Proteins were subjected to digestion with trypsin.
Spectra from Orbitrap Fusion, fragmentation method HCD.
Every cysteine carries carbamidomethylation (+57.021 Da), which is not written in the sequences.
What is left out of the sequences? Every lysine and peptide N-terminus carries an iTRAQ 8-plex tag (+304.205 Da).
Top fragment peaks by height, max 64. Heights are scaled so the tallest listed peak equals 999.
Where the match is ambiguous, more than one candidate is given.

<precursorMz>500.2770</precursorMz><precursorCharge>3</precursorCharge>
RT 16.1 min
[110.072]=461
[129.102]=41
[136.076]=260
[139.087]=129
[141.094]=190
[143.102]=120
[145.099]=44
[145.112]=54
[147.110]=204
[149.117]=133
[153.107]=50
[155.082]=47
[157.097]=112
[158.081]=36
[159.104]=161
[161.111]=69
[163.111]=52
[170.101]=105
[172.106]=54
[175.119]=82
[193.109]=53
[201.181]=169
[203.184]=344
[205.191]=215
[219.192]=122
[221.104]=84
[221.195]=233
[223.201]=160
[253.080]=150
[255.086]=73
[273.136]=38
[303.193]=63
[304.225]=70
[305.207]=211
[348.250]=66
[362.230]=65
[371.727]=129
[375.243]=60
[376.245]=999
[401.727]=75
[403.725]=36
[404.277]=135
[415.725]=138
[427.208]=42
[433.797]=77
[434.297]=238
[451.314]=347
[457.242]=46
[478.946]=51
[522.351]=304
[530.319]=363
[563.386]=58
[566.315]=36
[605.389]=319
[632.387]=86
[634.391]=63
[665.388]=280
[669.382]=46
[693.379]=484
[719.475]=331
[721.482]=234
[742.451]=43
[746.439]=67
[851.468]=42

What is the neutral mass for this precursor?
1497.809 Da, where the mass equals 3 times (m/z − 1.00728).

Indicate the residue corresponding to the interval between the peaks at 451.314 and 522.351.
Spacing 71.037 -> alanine (A), residue mass 71.037.

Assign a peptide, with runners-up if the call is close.
APGYHM[Oxidation]AK 0.99

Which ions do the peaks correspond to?
110.072 (imm H), 136.076 (imm Y), 305.207 (intact tag), 348.250 (a1), 371.727 (y4-CH4SO(2+)), 376.245 (b1), 403.725 (y4(2+)), 415.725 (b5(2+)), 451.314 (y1), 478.946 (parent-CH4SO(3+)), 522.351 (y2), 530.319 (b3), 605.389 (y3-CH4SO), 665.388 (a4), 669.382 (y3), 693.379 (b4)

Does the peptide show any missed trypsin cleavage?
Missed cleavages: none.

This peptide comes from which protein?
Glycogen phosphorylase, muscle form (PYGM, P00489, Oryctolagus cuniculus), residues 611 to 618; the same sequence is also encoded elsewhere (other genes: 44).